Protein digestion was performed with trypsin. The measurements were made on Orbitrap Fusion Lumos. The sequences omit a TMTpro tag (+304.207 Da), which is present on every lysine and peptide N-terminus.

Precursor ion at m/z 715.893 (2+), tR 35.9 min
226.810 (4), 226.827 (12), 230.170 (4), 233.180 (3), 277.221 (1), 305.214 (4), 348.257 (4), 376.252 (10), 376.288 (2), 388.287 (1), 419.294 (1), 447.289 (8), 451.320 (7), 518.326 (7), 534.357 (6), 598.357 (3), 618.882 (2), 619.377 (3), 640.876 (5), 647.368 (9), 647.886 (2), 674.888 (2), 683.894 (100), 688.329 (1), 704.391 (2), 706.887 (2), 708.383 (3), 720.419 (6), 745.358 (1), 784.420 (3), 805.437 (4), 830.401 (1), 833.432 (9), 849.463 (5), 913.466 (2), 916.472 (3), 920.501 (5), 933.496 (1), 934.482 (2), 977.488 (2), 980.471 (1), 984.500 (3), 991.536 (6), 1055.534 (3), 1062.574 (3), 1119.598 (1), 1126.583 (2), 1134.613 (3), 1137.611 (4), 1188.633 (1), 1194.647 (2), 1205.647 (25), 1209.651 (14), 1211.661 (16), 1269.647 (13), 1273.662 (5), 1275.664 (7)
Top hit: AAAEGEM[Oxidation]K
Probability correct: 99%
PTMs: oxidation on M7 | Share of listed intensity explained: 60% | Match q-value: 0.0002 | Neutral mass: 1429.771 Da | Residues whose order the peaks leave open: none
Peaks accounted for: whole tag (305.214), a(1) (348.257), b(1) (376.252), a(2) (419.294), b(2) (447.289), y(1) (451.320), b(3) (518.326), y(2)-64 (534.357), y(2) (598.357), a(4) (619.377), b(4) (647.368), p-64^2 (683.894), b(5) (704.391), p-18^2 (706.887), y(4)-64 (720.419), y(4) (784.420), a(6) (805.437), b(6) (833.432), y(5)-64 (849.463), y(5) (913.466), b(7)-64 (916.472), y(6)-64 (920.501), b(7) (980.471), y(6) (984.500), y(7)-64 (991.536), y(7) (1055.534)